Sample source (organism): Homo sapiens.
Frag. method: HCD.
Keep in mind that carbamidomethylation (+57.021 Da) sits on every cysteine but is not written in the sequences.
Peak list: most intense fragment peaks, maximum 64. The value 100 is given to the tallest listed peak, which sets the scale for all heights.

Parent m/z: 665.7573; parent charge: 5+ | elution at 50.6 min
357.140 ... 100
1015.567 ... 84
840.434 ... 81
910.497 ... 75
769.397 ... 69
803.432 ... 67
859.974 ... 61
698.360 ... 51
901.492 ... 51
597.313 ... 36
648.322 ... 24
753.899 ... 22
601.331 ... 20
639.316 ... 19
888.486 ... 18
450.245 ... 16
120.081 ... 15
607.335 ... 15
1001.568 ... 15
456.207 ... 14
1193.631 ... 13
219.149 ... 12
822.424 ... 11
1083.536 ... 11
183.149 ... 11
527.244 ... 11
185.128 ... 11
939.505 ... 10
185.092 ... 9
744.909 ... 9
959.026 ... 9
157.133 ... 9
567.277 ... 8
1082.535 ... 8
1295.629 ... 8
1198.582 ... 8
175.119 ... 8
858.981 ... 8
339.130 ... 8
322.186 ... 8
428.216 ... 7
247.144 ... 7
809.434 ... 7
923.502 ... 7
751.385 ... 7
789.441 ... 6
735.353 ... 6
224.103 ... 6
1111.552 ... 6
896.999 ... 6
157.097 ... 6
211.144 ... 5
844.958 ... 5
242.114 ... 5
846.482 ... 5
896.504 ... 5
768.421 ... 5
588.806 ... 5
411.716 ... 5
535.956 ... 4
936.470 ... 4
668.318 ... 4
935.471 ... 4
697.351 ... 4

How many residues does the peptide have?
Its length is 30 residues.

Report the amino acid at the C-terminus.
Arginine (R).

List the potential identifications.
LAEPPRDSLREELVITPLPSGDVAATFQFR, probability 99%

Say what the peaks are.
175.119	y1
322.186	y2
450.245	y3
597.313	y4
698.360	y5
769.397	y6
840.434	y7
939.505	y8
1111.552	y10
1198.582	y11
1295.629	y12
648.322	y12++
185.128	b2
697.351	b12++
753.899	b13++
803.432	b14++
535.956	b14+++
859.974	b15++
910.497	b16++
607.335	b16+++
959.026	b17++
1015.567	b18++
1193.631	b22++
751.385	y6-H2O
822.424	y7-H2O
411.716	y7-H2O++
639.316	y12-H2O++
901.492	b16-H2O++
157.133	a2
157.097	internal-PS-CO
183.149	internal-PL-CO
185.092	internal-PS
211.144	internal-PL
224.103	internal-PSG-H2O
242.114	internal-PSG
357.140	internal-PSGD
456.207	internal-PSGDV
527.244	internal-PSGDVA
567.277	internal-PLPSGD
120.081	F immonium

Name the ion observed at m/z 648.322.
m/z 648.322 represents y12++, namely the last 12 residues (PSGDVAATFQFR), charge 2+.

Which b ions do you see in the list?
b2, b12, b13, b14, b15, b16, b17, b18 and b22.

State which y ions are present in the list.
y1, y2, y3, y4, y5, y6, y7, y8, y10, y11 and y12.